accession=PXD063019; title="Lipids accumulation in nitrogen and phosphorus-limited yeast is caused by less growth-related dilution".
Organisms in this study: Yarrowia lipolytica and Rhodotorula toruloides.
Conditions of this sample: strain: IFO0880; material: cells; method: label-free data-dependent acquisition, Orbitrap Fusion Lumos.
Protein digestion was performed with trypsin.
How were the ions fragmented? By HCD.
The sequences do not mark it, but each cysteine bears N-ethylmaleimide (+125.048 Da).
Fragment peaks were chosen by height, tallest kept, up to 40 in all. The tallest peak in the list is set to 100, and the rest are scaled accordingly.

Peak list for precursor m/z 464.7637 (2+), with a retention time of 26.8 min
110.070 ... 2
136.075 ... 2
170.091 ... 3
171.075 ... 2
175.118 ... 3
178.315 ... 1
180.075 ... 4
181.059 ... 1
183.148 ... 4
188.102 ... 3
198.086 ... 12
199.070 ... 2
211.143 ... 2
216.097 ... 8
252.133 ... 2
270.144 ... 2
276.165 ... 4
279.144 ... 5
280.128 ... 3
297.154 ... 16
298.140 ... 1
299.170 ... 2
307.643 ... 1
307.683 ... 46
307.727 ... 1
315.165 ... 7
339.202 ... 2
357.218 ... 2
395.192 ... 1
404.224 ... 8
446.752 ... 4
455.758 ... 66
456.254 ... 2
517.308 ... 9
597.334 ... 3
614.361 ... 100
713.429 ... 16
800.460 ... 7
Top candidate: QSVPLQTR
Chance of being right: 0.99
Formula: C39H69N13O13 | Calculated monoisotopic mass: 927.5138 Da | Error: -1.0 ppm | Share of listed intensity explained: 91% | Precursor neutral mass: 927.513 Da | Order taken from the database: none
Ions assigned:
110.070 ... 2 unassigned
136.075 ... 2 unassigned
170.091 ... 3 unassigned
171.075 ... 2 unassigned
175.118 ... 3 y1
178.315 ... 1 unassigned
180.075 ... 4 unassigned
181.059 ... 1 unassigned
183.148 ... 4 PL-CO internal
188.102 ... 3 a2
198.086 ... 12 b2-H2O
199.070 ... 2 b2-NH3
211.143 ... 2 PL internal
216.097 ... 8 b2
252.133 ... 2 unassigned
270.144 ... 2 unassigned
276.165 ... 4 y2
279.144 ... 5 unassigned
280.128 ... 3 unassigned
297.154 ... 16 b3-H2O
298.140 ... 1 b3-NH3
299.170 ... 2 y5-NH3++
307.643 ... 1 unassigned
307.683 ... 46 y5++
307.727 ... 1 unassigned
315.165 ... 7 b3
339.202 ... 2 PLQ internal
357.218 ... 2 y6++
395.192 ... 1 b4-NH3
404.224 ... 8 y3
446.752 ... 4 unassigned
455.758 ... 66 precursor-H2O++
456.254 ... 2 precursor-NH3++
517.308 ... 9 y4
597.334 ... 3 y5-NH3
614.361 ... 100 y5
713.429 ... 16 y6
800.460 ... 7 y7